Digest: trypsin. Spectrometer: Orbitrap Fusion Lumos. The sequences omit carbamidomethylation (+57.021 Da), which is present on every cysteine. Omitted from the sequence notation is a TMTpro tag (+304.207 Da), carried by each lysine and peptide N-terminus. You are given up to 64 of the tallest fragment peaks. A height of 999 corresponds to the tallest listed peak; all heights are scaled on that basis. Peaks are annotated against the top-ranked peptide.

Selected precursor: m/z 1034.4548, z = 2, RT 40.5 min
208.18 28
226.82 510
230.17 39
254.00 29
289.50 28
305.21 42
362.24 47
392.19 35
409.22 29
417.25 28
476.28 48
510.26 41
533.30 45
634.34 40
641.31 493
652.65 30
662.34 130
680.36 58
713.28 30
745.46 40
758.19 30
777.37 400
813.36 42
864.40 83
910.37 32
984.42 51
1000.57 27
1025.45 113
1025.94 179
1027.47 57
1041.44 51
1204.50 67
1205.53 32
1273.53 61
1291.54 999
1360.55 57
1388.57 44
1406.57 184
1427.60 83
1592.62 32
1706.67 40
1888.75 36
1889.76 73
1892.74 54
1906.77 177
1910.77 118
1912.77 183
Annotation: tag ion 305.21 | b1 362.24 | y3-NH3 392.19 | y3 409.22 | b2 476.28 | y4 510.26 | b3 533.30 | a4 634.34 | y5 641.31 | b4 662.34 | b5 777.37 | y7 813.36 | b6 864.40 | y8-NH3 910.37 | y9 984.42 | prec-H2O^2+ 1025.45 | prec-NH3^2+ 1025.94 | b7 1027.47 | y10 1041.44 | y11 1204.50 | y12-H2O 1273.53 | y12 1291.54 | y13-H2O 1388.57 | y13 1406.57 | b12 1427.60 | y15 1592.62 | y16 1706.67
Top candidate: GNGEN(deam)SYGGNGDMTYAR
Certainty: near certain
Next best: n/a
Mass error: +1.3 ppm
Share of listed intensity explained: 68%
Bond coverage: 12 of 16
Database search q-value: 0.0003